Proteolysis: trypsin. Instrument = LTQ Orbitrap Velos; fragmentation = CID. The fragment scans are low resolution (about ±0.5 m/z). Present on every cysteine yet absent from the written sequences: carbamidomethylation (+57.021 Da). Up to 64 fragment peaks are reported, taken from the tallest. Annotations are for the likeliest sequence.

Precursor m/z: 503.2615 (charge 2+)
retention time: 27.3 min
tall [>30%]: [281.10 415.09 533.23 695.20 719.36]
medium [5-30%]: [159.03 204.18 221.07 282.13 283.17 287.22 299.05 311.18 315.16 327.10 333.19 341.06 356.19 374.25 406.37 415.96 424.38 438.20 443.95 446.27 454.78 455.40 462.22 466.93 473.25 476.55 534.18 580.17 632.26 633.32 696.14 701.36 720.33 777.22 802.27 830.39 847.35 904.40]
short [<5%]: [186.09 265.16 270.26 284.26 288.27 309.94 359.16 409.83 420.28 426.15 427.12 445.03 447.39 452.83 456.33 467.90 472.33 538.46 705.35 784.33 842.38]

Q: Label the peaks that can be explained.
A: y2 = 204.18; y3 = 333.19; y4 = 446.27; y5 = 533.23; y6 = 632.26; y7 = 719.36; y8 = 847.35; y8^2 = 424.38; y9 = 904.40; b2 = 159.03; b3 = 287.22; b4 = 374.25; b5 = 473.25; b8 = 802.27; y2-H2O = 186.09; y3-H2O = 315.16; y7-H2O = 701.36; y8-NH3 = 830.39; b4-H2O = 356.19; b8-H2O = 784.33; b9-NH3 = 842.38; y4 13C = 447.39; y5 13C = 534.18; y6 13C = 633.32; y7 13C = 720.33

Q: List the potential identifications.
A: TGQSVSLEGK
Posterior probability: 99%

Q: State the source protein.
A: Integration host factor subunit beta (ihfB, P0A128), residues 66 to 75.

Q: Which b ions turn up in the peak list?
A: b2, b3, b4, b5 and b8.

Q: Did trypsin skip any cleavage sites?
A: None.

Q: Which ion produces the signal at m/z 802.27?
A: m/z: 802.27 | Ion: b8 | Description: the first 8 residues (TGQSVSLE), charge 1+